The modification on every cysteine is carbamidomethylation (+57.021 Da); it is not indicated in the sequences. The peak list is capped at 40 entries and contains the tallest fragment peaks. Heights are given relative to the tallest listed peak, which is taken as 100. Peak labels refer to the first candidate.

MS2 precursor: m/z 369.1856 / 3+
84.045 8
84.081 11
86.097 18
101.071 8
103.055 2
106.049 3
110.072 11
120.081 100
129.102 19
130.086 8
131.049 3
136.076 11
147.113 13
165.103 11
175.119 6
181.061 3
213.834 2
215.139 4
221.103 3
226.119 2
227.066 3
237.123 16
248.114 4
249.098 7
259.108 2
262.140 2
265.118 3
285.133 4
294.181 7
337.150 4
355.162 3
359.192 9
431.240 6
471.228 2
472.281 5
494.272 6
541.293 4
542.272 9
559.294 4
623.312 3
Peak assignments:
  147.113 y1 +K
  294.181 y2 +F
  431.240 y3 +H
  559.294 y4 +Q
  129.102 y1-H2O
  130.086 y1-NH3
  542.272 y4-NH3
  471.228 y8-NH3++
  259.108 b2-NH3
  285.133 internal HF
  84.045 immonium Q-NH3
  84.081 immonium K-NH3
  101.071 immonium Q
  110.072 immonium H
  120.081 immonium F
Suggested sequence: FQDGVQHFK
Posterior probability: 99%
Formula: C51H72N14O14 | Monoisotopic mass: 1104.5352 Da | From protein: Growth factor receptor-bound protein 2 (DPMN_030915, A0A9D4RHJ1) | Protein positions: 107-115 | Taxon: Dreissena polymorpha | Order not fixed by the main ion series: F1-V5

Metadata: Organism(s): Dreissena polymorpha. Proteins were proteolysed with trypsin. MS instrument: Q Exactive.